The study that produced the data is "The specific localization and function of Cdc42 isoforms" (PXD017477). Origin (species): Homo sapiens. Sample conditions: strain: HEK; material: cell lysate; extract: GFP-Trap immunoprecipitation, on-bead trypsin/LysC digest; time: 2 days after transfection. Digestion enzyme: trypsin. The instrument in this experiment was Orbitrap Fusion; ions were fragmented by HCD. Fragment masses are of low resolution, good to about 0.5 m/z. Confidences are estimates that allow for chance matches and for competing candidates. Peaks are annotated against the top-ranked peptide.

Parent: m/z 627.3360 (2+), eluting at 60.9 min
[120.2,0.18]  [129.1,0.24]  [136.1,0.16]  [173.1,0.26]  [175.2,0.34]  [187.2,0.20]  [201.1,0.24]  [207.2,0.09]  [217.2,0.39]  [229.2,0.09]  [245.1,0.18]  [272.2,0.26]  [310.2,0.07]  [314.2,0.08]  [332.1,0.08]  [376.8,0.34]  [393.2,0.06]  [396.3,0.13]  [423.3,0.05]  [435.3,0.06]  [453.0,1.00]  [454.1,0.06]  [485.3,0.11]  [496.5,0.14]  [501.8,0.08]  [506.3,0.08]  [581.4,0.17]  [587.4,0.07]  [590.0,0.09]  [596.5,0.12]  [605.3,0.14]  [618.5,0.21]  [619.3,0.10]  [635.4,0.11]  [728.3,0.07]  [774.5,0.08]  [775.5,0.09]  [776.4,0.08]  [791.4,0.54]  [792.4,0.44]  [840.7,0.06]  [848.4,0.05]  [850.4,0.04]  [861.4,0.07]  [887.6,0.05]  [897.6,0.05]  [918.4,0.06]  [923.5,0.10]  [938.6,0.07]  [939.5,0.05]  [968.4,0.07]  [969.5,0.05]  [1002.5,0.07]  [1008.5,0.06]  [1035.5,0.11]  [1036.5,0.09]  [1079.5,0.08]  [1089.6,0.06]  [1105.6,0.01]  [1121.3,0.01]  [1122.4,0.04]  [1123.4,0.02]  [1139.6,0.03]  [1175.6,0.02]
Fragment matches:
m/z 175.2: y1
m/z 393.2: y3
m/z 506.3: y4
m/z 635.4: y5
m/z 791.4: y6
m/z 396.3: y6++
m/z 453.0: y7++
m/z 861.4: b7
m/z 1008.5: b8
m/z 1079.5: b9
m/z 229.2: y2-NH3
m/z 774.5: y6-NH3
m/z 887.6: y7-NH3
m/z 1002.5: y8-NH3
m/z 1089.6: y9-NH3
m/z 217.2: b2-H2O
m/z 332.1: b3-H2O
m/z 207.2: a2
m/z 435.3: a4
m/z 618.5: parent-H2O++
Leading candidate: FSDLRELFAR (prob. 99%)
Theoretical neutral mass: 1252.6564 Da
Precursor error: +0.8 ppm
Matched intensity: 43%
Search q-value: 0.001
Protein: Exocyst complex component 1 (EXOC1, Q9NV70)
Protein's organism: Homo sapiens
Residues whose order the peaks leave open: F1-D3